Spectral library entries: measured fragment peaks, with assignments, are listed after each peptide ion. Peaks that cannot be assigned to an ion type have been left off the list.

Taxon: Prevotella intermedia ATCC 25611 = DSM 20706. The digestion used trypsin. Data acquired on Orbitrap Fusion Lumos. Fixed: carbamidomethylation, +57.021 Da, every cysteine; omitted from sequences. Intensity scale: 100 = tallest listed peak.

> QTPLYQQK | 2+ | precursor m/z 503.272
{84.080, 12} = immonium K-NH3
{86.096, 27} = immonium L/I
{101.071, 15} = a1
{129.102, 42} = y1-H2O
{130.086, 8} = y1-NH3
{136.075, 13} = immonium Y
{147.113, 17} = y1
{183.149, 22} = internal PL-CO
{202.118, 25} = a2
{211.144, 10} = internal PL
{212.103, 29} = b2-H2O
{213.087, 11} = b2-NH3
{230.113, 18} = b2
{258.145, 10} = y2-NH3
{275.171, 8} = y2
{292.129, 12} = internal YQ
{310.139, 9} = b3-NH3
{385.219, 12} = y3-H2O
{386.203, 12} = y3-NH3
{388.719, 57} = y6++
{403.230, 10} = y3
{494.267, 28} = parent-H2O++
{566.293, 45} = y4
{630.324, 8} = internal PLYQQ
{679.377, 21} = y5
{776.430, 100} = y6
Confidence: 0.99

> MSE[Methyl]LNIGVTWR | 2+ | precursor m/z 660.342
{104.052, 10} = immonium M
{159.091, 5} = immonium W
{175.118, 13} = y1
{191.084, 8} = a2
{200.139, 5} = internal LN-CO
{201.069, 5} = b2-H2O
{203.102, 4} = internal SE[Methyl]-CO
{219.079, 5} = b2
{228.134, 7} = internal LN
{231.097, 8} = internal SE[Methyl]
{344.127, 52} = b3-H2O
{353.181, 5} = internal E[Methyl]LN-H2O
{361.198, 6} = y2
{362.137, 19} = b3
{371.192, 4} = internal E[Methyl]LN
{445.219, 5} = y3-NH3
{462.245, 23} = y3
{561.314, 10} = y4
{589.265, 4} = b5
{618.335, 100} = y5
{731.419, 40} = y6
{828.436, 7} = y7-NH3
{845.461, 88} = y7
{941.512, 5} = y8-NH3
{958.545, 47} = y8
{1101.603, 19} = y9
{1188.634, 18} = y10
Confidence: 0.90

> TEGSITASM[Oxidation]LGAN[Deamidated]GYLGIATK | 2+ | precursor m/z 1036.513
{147.112, 13} = y1
{203.102, 17} = a2
{230.149, 10} = y2-H2O
{231.097, 38} = b2
{248.160, 27} = y2
{288.119, 22} = b3
{319.197, 59} = y3
{357.140, 59} = b4-H2O
{375.151, 36} = b4
{432.282, 14} = y4
{460.241, 15} = a5
{470.224, 31} = b5-H2O
{488.233, 10} = b5
{489.303, 61} = y5
{571.268, 11} = b6-H2O
{602.387, 41} = y6
{642.307, 17} = b7-H2O
{729.346, 12} = b8-H2O
{765.449, 14} = y7
{822.471, 97} = y8
{937.498, 82} = y9
{1008.533, 27} = y10
{1065.555, 100} = y11
{1178.640, 47} = y12
{1261.672, 12} = y13-CH4SO
{1325.675, 16} = y13
{1348.708, 29} = y14-CH4SO
{1412.706, 46} = y14
{1419.743, 25} = y15-CH4SO
{1483.744, 29} = y15
{1520.791, 24} = y16-CH4SO
{1584.788, 28} = y16
Confidence: 0.99